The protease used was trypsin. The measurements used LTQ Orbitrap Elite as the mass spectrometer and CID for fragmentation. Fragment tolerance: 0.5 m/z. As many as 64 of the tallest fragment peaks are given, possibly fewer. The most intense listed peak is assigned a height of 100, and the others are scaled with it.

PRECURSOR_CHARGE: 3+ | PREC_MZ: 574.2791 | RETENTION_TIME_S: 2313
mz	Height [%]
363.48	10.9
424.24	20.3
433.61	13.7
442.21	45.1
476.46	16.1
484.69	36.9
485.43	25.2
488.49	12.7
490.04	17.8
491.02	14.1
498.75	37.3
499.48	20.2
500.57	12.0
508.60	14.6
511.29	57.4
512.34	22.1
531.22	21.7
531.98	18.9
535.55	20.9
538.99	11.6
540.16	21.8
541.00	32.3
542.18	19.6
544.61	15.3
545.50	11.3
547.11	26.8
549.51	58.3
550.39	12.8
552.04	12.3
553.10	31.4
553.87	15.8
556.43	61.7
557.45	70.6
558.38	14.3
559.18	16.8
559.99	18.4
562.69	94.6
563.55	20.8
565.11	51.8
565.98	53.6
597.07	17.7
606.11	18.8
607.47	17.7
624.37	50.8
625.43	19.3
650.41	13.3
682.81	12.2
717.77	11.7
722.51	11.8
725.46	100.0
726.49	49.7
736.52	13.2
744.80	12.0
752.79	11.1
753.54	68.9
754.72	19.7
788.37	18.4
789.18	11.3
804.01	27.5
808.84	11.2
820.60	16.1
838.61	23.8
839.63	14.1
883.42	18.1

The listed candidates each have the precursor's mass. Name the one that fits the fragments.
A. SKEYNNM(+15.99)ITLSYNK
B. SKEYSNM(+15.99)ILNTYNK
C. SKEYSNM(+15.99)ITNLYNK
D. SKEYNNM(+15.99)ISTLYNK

Candidate A: SKEYNNM(+15.99)ITLSYNK.

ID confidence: near certain
Peak identities:
- y6, 725.46
- y12++, 753.54
- b9++, 549.51
- y4, 511.29
- y5, 624.37
- y6 M+1, 726.49
- b7++, 442.21
- b8++, 498.75
- y7, 838.61
- y4 M+1, 512.34
- y3, 424.24
- y5 M+1, 625.43
- b10++, 606.11
- b7, 883.42
- y7 M+1, 839.63
- b6, 736.52